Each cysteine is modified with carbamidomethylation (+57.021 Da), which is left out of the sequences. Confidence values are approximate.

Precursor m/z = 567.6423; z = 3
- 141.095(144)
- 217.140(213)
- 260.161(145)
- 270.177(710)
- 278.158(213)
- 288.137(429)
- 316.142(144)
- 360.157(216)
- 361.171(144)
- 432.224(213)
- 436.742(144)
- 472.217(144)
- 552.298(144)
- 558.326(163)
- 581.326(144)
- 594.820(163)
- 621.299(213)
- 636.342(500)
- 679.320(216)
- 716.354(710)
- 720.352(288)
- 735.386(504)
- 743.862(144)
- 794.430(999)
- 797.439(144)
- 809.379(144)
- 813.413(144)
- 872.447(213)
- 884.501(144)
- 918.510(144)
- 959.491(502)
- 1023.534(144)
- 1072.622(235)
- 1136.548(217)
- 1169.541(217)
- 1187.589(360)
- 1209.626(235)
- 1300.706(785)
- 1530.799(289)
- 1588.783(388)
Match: LGVMIDLSHVSVATMK
P(correct): 99%
PTMs: none; Molecular formula: C74H129N19O22S2; Calculated monoisotopic mass: 1699.9001 Da; Error: +2.9 ppm; Bonds covered: 9 of 15; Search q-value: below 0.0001; Taxon: Mus musculus; Stretches of unproven order: D6-L7, H9-V10, S11-T14, M15-K16
Peak assignments:
mz,ion
270.177,b3
278.158,y2
288.137,internal GVM
432.224,y4-H2O
436.742,y8++
636.342,y6
794.430,y15++
959.491,y9
1187.589,y11
1300.706,y12
1530.799,y14

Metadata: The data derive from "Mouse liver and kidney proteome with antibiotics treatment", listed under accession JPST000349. Origin (species): Mus musculus. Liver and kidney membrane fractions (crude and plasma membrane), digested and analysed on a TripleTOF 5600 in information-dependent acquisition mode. Experimental condition: material: kidney. The digesting enzyme was trypsin. Instrument | TripleTOF 5600.